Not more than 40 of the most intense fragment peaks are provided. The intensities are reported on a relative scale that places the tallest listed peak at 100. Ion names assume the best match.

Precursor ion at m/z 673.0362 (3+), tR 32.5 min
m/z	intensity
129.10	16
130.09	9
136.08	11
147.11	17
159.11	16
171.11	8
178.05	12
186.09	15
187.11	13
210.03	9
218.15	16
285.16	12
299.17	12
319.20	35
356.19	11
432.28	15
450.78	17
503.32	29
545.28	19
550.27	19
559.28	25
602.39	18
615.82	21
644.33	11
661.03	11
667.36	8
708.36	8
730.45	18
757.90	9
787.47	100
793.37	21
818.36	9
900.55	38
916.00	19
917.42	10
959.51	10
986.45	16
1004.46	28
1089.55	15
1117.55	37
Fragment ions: y1 +K = 147.11, y2 +A = 218.15, y3 +T = 319.20, y4 +I = 432.28, y5 +A = 503.32, y6 +V = 602.39, y7 +Q = 730.45, y8 +G = 787.47, y9 +I = 900.55, y9^2 = 450.78, y17^2 = 916.00, y18^2 +S = 959.51, b2 +VS = 187.11, b8 = 917.42, b9 +S = 1004.46, b10 +I = 1117.55, b10^2 = 559.28, b11^2 +I = 615.82, b12^2 +G = 644.33, b13^2 +Q = 708.36, b14^2 +V = 757.90, y1-H2O = 129.10, y1-NH3 = 130.09, b9-H2O = 986.45, b10-H2O^2 = 550.27, a2 = 159.11, a10 = 1089.55, prec-NH3^3 = 667.36, int. IG = 171.11, int. GQ = 186.09, int. GQV = 285.16, int. IGQ = 299.17, int. GQVA = 356.19
Proposed sequence: VSTTDRQESIIGQVAITAK
Confidence in the match: almost certain, 99%
Modified residues: none | Elemental formula: C85H149N25O31 | Monoisotopic mass: 2016.0851 Da | Intensity explained: 88% | Source protein: cAMP-inducible prespore protein D7 (D7, P54682) | Position in protein: 177-195 | Protein's organism: Dictyostelium discoideum | Order taken from the database: T3-E8

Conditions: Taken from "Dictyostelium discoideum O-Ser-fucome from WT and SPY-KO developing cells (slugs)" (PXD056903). The sample was prepared from Dictyostelium discoideum. O-fucosylated proteins of Dictyostelium discoideum slugs were captured by immunoprecipitation with anti-O-Ser-fucose antibodies. Wild-type AX3 was compared with a spy knockout lacking the O-fucosyltransferase, using three biological replicates with three technical replicates each. Recorded for this sample: strain: AX3; genotype: wild type; treatment: immunoprecipitation with anti-O-Ser-fucose antibody; extract: anti-FOS immunoprecipitate. Protease: trypsin. Fragmentation by HCD; spectra measured on Q Exactive Plus.